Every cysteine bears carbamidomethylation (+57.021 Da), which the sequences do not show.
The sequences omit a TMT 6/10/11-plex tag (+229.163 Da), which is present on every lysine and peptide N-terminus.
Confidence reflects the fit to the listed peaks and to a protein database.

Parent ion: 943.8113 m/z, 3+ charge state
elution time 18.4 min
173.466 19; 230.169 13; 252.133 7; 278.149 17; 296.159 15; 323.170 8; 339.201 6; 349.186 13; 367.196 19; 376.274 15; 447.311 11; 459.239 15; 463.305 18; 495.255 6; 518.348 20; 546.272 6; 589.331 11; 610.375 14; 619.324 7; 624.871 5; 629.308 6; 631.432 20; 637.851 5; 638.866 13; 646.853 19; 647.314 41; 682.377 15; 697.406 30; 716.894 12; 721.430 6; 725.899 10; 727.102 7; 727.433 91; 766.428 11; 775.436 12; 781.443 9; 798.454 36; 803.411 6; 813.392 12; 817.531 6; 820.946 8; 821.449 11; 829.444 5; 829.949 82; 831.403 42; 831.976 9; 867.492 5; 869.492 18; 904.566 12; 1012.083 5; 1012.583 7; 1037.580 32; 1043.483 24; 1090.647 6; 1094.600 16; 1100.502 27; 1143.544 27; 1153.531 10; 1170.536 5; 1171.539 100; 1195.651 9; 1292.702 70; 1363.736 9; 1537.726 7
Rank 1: NDSTPSPN[+0.9840]GAPPTAPTGPAATSFSK (near certain)
Modified residues: deamidation on N8
Calculated mass: 2828.4234 Da
Matched intensity: 70%
Bonds covered: 18 of 24
Species: Chaetomium thermophilum
Measured neutral mass: 2828.412 Da
Order not fixed by the main ion series: N1-D2, P5-S6, P7-N8, P11-T13, P18-A19
Fragment ions: 230.17 intact tag, 278.15 internal PPT-H2O, 296.16 internal PPT, 323.17 internal GAPP, 367.20 internal APPT, 376.27 y1+, 459.24 b2+, 463.31 y2+, 495.26 internal PTGPAA, 546.27 b3+, 610.38 y3+, 619.32 a4+, 629.31 b4-H2O+, 637.85 y11-H2O++, 646.85 y11++, 647.31 b4+, 682.38 y12++, 697.41 y4+, 798.45 y5+, 803.41 a6+, 813.39 b6-H2O+, 820.95 y15-H2O++, 821.45 y15-H2O++ isotope, 829.95 y15++, 831.40 b6+, 869.49 y6+, 1037.58 y8+, 1043.48 b8+, 1094.60 y9+, 1100.50 b9+, 1143.54 a10+, 1153.53 b10-H2O+, 1171.54 b10+, 1195.65 y10+, 1292.70 y11+, 1363.74 y12+, 1537.73 b14+

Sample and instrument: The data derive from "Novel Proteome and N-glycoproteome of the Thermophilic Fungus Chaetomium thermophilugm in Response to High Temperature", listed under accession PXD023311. The sample was sourced from Thermochaetoides thermophila. Conditions of this sample: strain: CGMCC 3.17990; material: mycelium; medium: CCM medium; time: 3 days growth; temperature: 30, 50 and 55 °C mixed in one TMT set; fraction: 14. Proteolysis was carried out with trypsin. Instrument = Q Exactive Plus; fragmentation = HCD.